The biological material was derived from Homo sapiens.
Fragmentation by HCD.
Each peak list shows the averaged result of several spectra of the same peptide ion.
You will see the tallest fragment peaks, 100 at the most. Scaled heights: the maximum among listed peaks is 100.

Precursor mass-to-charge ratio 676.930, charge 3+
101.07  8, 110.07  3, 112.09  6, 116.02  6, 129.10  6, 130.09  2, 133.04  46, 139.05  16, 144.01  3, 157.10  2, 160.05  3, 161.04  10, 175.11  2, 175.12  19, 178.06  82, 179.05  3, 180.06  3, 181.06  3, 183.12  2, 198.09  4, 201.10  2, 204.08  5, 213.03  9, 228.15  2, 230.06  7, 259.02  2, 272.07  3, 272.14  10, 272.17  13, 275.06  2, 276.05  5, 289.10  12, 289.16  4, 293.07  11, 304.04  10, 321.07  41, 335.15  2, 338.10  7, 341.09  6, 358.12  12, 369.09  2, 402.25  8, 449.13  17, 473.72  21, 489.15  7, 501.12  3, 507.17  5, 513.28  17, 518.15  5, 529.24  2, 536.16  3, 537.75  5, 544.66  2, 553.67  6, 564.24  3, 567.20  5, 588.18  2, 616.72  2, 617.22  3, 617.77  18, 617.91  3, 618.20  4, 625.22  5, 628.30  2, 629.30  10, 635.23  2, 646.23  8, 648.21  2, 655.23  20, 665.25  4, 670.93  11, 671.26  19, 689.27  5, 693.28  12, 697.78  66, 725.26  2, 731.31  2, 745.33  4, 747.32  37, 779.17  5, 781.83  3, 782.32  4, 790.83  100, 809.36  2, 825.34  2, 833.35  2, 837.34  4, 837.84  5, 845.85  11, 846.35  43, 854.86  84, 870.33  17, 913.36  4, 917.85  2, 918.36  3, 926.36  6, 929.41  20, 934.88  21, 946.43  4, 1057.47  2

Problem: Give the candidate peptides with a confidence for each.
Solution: C[Carbamidomethyl]C[Carbamidomethyl]QSVC[Carbamidomethyl]C[Carbamidomethyl]QPTC[Carbamidomethyl]C[Carbamidomethyl]RPR
Confidence: 99%

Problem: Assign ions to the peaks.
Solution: 101.07 imm(Q), 112.09 imm(R-NH3), 133.04 a1+, 175.12 y1+, 272.17 y2+, 289.10 int. C[Carbamidomethyl]Q, 293.07 a2+, 321.07 b2+, 449.13 b3+, 473.72 y7++, 507.17 int. SVC[Carbamidomethyl]C[Carbamidomethyl], 518.15 b4-H2O+, 529.24 y8-NH3++, 536.16 b4+, 537.75 y8++, 617.22 b5-H2O+, 617.77 y9++, 618.20 b5-NH3+, 635.23 b5+, 670.93 p-H2O+++, 671.26 p-NH3+++, 689.27 y10-NH3++, 697.78 y10++, 731.31 y5-NH3+, 747.32 y11++, 781.83 y12-H2O++, 782.32 y12-NH3++, 790.83 y12++, 845.85 y13-H2O++, 846.35 y13-NH3++, 854.86 y13++, 926.36 y14-NH3++, 929.41 y7-NH3+, 934.88 y14++, 946.43 y7+, 1057.47 y8-NH3+

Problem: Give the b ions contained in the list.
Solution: b2, b3, b4 and b5.

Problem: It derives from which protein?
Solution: Keratin-associated protein 4-11 (KRTAP4-11, Q9BYQ6), residues 54 to 68.

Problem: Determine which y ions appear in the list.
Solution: y1, y2, y7, y8, y9, y10, y11, y12, y13 and y14.